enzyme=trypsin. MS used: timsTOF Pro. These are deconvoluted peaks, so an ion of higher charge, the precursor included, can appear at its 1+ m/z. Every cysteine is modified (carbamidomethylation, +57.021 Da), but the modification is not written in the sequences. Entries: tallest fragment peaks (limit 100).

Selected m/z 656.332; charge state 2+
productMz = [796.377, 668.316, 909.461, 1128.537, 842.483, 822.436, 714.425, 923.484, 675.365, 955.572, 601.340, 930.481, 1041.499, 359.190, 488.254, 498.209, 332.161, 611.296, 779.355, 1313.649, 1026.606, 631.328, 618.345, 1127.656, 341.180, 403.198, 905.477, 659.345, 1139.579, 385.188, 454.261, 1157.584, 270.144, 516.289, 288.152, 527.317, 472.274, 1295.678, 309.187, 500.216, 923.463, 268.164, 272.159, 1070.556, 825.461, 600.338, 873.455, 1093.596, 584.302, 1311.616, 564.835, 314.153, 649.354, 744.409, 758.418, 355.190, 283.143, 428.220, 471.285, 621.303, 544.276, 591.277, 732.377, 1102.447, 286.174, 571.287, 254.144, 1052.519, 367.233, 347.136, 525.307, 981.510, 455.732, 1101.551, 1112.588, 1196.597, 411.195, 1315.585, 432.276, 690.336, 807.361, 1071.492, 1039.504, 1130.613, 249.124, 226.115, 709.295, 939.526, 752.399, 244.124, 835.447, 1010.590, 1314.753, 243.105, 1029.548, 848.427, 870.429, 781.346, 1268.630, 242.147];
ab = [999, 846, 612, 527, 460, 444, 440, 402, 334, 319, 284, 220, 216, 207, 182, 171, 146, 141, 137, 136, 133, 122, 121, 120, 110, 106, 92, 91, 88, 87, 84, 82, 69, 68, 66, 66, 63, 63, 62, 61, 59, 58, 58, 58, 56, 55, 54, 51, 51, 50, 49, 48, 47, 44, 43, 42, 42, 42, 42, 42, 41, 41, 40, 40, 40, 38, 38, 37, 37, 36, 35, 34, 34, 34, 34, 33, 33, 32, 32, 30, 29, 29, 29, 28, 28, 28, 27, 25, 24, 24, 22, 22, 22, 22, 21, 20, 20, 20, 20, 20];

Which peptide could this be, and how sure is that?
1. AISMLQGLCYR 0.99

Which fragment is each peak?
| m/z | ion |
|---|---|
| 272.159 | b3+ |
| 314.153 | internal ISM-H2O |
| 332.161 | internal ISM |
| 385.188 | b4-H2O+ |
| 403.198 | b4+ |
| 498.209 | y3+ |
| 516.289 | b5+ |
| 611.296 | y4+ |
| 668.316 | y5+ |
| 779.355 | y6-NH3+ |
| 796.377 | y6+ |
| 909.461 | y7+ |

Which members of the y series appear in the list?
y3, y4, y5, y6 and y7.